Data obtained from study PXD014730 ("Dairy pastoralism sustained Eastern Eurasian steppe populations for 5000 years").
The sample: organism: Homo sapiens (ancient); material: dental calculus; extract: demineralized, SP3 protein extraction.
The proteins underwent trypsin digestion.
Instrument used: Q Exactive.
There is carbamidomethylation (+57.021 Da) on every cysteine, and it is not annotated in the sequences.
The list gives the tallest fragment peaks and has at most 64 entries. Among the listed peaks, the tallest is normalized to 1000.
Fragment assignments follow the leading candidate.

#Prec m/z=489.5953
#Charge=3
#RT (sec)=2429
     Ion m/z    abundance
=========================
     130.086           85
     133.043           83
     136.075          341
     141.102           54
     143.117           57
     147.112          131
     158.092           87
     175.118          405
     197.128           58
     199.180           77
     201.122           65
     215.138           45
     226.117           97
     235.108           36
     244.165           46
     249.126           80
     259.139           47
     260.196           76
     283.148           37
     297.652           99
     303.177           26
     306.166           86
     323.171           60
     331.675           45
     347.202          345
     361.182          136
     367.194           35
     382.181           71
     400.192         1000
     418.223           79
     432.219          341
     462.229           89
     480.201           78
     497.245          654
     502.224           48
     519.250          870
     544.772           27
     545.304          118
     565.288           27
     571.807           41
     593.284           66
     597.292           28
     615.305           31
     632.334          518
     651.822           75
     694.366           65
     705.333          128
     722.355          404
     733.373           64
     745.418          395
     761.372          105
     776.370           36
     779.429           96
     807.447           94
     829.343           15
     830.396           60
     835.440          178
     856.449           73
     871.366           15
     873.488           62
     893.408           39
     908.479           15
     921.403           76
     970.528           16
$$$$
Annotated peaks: 175.118 is y(1); 347.202 is y(3); 462.229 is y(4); 519.250 is y(5); 632.334 is y(6); 745.418 is y(7); 970.528 is y(9); 400.192 is b(4); 497.245 is b(5); 249.126 is b(5)++; 297.652 is b(6)++; 722.355 is b(7); 835.440 is b(8); 418.223 is b(8)++; 158.092 is y(1)-NH3; 259.139 is y(2)-NH3; 502.224 is y(5)-NH3; 615.305 is y(6)-NH3; 856.449 is y(8)-NH3; 382.181 is b(4)-H2O; 705.333 is b(7)-NH3; 694.366 is a(7); 807.447 is a(8); 226.117 is int. PQ; 323.171 is int. PPQ
Putative peptide: RAGDPPQLIGN[Deamidated]ATR
How sure: high, 99%
Other possibilities: none found
Elemental formula: C61H103N21O21; Calculated monoisotopic mass: 1465.7637 Da; Matched intensity: 67%; Bond coverage: 9 of 13; Neutral mass: 1465.764 Da